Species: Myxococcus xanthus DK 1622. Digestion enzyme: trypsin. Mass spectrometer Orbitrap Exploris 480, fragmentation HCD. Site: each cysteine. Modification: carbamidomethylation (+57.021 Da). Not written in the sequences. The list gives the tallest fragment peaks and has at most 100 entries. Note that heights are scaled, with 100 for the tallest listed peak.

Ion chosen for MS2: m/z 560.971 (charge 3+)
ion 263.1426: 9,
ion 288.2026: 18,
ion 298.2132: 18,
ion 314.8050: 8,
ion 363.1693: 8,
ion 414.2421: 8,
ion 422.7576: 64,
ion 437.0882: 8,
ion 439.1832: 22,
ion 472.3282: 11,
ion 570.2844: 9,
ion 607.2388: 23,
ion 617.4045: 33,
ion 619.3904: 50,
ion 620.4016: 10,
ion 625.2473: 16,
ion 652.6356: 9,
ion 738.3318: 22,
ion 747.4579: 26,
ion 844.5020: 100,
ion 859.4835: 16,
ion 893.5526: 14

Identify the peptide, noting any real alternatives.
EGPPEDLVPQFALIR
Reliability: firm
Also possible: none found

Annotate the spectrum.
y(7) = 844.5020, y(7)++ = 422.7576, y(5) = 619.3904, y(6) = 747.4579, b(6)-H2O = 607.2388, int(PPED) = 439.1832, b(7) = 738.3318, int(ALI) = 298.2132, y(2) = 288.2026, b(6) = 625.2473, y(4) = 472.3282, y(7)-NH3++ = 414.2421, b(4)-H2O = 363.1693

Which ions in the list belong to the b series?
b6 and b7.